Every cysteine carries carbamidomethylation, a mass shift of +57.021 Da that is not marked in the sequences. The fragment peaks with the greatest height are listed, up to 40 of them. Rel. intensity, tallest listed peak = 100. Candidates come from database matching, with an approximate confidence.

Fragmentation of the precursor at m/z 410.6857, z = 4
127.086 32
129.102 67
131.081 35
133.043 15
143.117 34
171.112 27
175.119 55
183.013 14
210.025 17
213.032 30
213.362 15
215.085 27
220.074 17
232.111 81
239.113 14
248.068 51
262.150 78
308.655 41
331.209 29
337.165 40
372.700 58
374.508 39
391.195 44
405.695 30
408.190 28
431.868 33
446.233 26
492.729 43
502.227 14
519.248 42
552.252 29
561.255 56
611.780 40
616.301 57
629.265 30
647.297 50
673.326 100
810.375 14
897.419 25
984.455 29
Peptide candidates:
1. SCVATHSSHGPQESR [confident, 99%]
Monoisotopic mass: 1638.7169 Da; Mass error: -1.9 ppm; Bond coverage: 13 of 14; Observed mass: 1638.714 Da; Residues the ladder does not order: S1-C2
Ion assignments: 673.326 y6+, 262.150 y2+, 616.301 y5+, 561.255 y10++, 175.119 y1+, 248.068 b2+, 647.297 y12++, 391.195 y3+, 492.729 y9++, 519.248 y4+, 308.655 y5++, 337.165 y6++, 611.780 y11++, 374.508 y10+++, 143.117 internal VA-CO, 431.868 y12+++, 405.695 y7++, 552.252 y10-H2O++, 984.455 y9+, 408.190 y11+++, 171.112 internal VA, 897.419 y8+, 220.074 a2+, 133.043 immonium C(cam), 502.227 y4-NH3+, 239.113 internal TH, 810.375 y7+

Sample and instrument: The origin of the sample is Homo sapiens. Fragmentation was done with HCD.